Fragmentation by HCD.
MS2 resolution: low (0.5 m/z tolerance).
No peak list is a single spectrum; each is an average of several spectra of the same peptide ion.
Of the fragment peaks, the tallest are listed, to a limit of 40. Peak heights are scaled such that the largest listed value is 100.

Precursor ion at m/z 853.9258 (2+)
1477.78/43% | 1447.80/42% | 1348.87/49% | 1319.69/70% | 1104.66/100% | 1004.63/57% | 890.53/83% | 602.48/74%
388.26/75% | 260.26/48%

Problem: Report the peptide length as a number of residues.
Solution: It contains 15 residues.

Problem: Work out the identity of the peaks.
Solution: 260.26 is y2 +IK, 388.26 is y3 +Q, 602.48 is y5 +VD, 1104.66 is y10, 1348.87 is y12 +DE, 1477.78 is y13 +E, 890.53 is b8, 1319.69 is b12, 1447.80 is b13 +Q

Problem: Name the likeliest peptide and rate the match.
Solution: KTEDETSVSQVDQIK
Confidence: 99%

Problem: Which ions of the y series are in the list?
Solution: y2, y3, y5, y10, y12 and y13.

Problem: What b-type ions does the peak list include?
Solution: b8, b12 and b13.